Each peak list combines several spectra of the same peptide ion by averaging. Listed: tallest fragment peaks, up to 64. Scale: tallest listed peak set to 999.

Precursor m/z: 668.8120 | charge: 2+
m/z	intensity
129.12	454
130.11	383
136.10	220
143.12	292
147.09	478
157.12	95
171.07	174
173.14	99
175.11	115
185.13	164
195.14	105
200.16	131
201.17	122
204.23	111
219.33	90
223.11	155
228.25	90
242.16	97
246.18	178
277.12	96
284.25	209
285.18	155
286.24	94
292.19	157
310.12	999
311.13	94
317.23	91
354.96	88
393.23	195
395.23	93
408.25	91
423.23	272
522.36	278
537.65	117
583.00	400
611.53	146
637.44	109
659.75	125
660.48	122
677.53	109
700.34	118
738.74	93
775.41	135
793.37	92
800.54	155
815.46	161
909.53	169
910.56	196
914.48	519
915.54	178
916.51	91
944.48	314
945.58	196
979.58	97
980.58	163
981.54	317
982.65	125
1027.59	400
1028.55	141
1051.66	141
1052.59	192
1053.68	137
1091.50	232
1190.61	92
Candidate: DGHINYDEFVK [99%]
Modifications: none | Monoisotopic mass: 1335.6095 Da | Matched intensity: 56% | Stretches of unproven order: none
Explained peaks: 129.12 y1-H2O | 136.10 immonium Y | 147.09 y1 | 173.14 b2 | 228.25 y2-H2O | 246.18 y2 | 292.19 b3-H2O | 310.12 b3 | 393.23 y3 | 395.23 a4 | 423.23 b4 | 522.36 y4 | 583.00 y9++ | 611.53 y10++ | 637.44 y5 | 659.75 precursor-H2O++ | 700.34 b6 | 800.54 y6 | 815.46 b7 | 914.48 y7 | 915.54 y7 isotope | 944.48 b8 | 945.58 b8 isotope | 1027.59 y8 | 1028.55 y8 isotope | 1091.50 b9 | 1190.61 b10

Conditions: This sample is of Zea mays origin. Tandem mass spectra were obtained by HCD. MS2 resolution: low (0.5 m/z tolerance).